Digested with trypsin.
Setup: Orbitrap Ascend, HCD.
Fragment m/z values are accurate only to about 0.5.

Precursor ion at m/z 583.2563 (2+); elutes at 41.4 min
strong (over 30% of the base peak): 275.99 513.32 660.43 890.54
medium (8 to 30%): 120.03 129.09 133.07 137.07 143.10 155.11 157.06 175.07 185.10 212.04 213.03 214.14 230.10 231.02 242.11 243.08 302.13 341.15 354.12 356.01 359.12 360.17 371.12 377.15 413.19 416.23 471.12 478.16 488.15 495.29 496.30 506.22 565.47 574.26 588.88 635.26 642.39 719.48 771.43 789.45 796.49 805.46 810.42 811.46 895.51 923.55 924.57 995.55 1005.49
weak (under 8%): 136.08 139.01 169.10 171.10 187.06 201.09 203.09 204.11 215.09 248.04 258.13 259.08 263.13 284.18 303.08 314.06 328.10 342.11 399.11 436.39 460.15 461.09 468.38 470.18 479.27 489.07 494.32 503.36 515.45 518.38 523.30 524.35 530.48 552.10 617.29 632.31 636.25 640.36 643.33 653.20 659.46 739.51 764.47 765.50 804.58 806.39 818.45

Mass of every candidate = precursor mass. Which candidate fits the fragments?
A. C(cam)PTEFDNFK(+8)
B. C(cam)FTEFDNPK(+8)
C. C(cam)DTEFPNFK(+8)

The answer is C(cam)DTEFPNFK(+8), option C.

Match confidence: 99%
Peak assignments:
155.11 → y1+
302.13 → y2+
416.23 → y3+
513.32 → y4+
660.43 → y5+
789.45 → y6+
890.54 → y7+
1005.49 → y8+
503.36 → y8++
275.99 → b2+
377.15 → b3+
506.22 → b4+
653.20 → b5+
137.07 → y1-H2O+
284.18 → y2-H2O+
771.43 → y6-H2O+
258.13 → b2-H2O+
359.12 → b3-H2O+
488.15 → b4-H2O+
635.26 → b5-H2O+
133.07 → a1+
248.04 → a2+
478.16 → a4+
574.26 → parent-H2O++
120.03 → immonium F
360.17 → b3-H2O+ iso1